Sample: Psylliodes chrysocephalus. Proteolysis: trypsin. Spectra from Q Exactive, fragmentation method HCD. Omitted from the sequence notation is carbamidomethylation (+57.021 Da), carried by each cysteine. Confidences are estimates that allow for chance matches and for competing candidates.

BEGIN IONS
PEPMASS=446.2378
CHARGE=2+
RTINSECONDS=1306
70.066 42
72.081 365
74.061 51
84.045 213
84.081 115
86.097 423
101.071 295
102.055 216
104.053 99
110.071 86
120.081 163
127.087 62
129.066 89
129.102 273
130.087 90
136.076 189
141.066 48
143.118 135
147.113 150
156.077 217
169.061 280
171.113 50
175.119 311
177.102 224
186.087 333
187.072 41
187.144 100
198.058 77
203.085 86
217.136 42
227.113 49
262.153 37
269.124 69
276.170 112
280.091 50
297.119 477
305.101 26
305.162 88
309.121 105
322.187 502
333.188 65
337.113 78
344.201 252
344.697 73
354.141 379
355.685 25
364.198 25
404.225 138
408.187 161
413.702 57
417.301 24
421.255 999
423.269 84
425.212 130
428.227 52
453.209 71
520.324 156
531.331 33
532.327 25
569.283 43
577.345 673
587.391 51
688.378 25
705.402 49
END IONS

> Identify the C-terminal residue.
Arginine (R).

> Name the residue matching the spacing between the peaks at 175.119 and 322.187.
Delta = 147.068; match: phenylalanine (F) (residue mass 147.068).

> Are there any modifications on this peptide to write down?
No, there is none to report.

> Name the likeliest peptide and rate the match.
EGQGVVFR (confident)

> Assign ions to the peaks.
- 72.081: V immonium
- 84.045: E-18 immonium
- 101.071: Q immonium
- 102.055: a1
- 120.081: F immonium
- 169.061: b2-18
- 175.119: y1
- 186.087: internal GQ
- 187.072: b2
- 297.119: b3-18
- 305.162: y2-17
- 322.187: y2
- 354.141: b4-18
- 404.225: y3-17
- 421.255: y3
- 453.209: b5-18
- 520.324: y4
- 577.345: y5
- 688.378: y6-17
- 705.402: y6

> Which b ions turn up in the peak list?
b2.

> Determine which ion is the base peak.
The signal at m/z 421.255 is annotated y3: the last 3 residues (VFR), charge 1+.

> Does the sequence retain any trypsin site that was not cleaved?
None present.

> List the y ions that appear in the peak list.
y1, y2, y3, y4, y5 and y6.